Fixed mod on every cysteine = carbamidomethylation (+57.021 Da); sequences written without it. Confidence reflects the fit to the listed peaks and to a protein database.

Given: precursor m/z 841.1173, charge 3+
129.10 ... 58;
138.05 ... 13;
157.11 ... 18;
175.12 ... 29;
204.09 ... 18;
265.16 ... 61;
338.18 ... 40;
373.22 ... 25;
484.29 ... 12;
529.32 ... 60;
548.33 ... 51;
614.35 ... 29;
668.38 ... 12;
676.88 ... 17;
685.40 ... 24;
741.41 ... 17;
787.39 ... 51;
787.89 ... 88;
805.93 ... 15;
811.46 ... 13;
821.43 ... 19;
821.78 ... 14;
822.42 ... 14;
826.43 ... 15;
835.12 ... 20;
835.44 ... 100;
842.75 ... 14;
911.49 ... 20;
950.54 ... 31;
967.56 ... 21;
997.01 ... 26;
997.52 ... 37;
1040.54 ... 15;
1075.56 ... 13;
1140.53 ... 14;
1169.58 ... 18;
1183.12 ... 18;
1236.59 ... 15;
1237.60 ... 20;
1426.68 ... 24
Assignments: parent-NH3³⁺ = 835.44; y4²⁺ = 265.16; y4 = 529.32; y9²⁺ = 548.33; b18²⁺ M+1 = 997.52; y8-NH3 = 950.54; y1 = 175.12; b18²⁺ = 997.01; y3 = 373.22; b13 = 1426.68; b7 = 685.40; y8 = 967.56; parent-H2O³⁺ = 835.12; b9 = 911.49; b11 = 1169.58; y1-H2O = 157.11; y21²⁺ = 1183.12; y12²⁺ = 741.41; y11²⁺ = 676.88; b10 = 1040.54; y13²⁺ = 805.93; y8²⁺ = 484.29; b7-NH3 = 668.38
Interpretation: RILGSASPEEEQEKPILDRPTR, 90%
Chemical formula: C107H181N33O37
Monoisotopic mass: 2520.3296 Da
Share of listed intensity explained: 60%
Backbone bonds with an ion: 10 of 21
Precursor neutral mass: 2520.330 Da

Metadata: The biological source of the sample is Homo sapiens. Sample details: run type: fraction series; strain: MHCC97H; material: cells; health: hepatocellular carcinoma; method: Q Exactive, data-dependent LC-MS/MS. Tandem mass spectra were obtained by HCD.